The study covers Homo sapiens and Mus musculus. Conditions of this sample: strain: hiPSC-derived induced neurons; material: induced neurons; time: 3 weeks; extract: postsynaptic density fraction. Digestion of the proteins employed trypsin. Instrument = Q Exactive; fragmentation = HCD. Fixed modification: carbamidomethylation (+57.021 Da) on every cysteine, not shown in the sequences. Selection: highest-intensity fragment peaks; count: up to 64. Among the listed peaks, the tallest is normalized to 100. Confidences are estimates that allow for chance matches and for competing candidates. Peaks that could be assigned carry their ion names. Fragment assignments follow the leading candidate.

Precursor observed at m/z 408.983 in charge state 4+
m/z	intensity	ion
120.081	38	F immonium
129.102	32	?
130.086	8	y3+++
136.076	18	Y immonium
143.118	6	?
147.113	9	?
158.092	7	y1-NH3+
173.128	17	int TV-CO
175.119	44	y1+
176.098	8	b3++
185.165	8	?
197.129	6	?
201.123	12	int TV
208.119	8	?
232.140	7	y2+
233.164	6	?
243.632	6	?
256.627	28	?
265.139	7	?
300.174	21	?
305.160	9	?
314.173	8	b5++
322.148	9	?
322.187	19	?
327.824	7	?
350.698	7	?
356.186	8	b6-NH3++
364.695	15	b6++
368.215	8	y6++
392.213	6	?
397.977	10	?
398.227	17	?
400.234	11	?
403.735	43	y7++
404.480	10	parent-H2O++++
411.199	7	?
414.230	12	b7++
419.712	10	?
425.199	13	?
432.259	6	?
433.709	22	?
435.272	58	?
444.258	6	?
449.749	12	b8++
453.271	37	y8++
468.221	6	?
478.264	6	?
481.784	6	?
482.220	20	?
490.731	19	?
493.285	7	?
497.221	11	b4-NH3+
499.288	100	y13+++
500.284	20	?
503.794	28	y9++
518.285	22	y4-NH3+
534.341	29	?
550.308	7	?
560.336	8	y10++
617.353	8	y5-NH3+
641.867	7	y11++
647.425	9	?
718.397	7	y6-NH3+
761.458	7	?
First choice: HGRYLTVATVFRGR
Confidence: 99%
Modified residues: none | Calculated monoisotopic mass: 1631.9008 Da | Intensity explained: 50% | Measured neutral mass: 1631.903 Da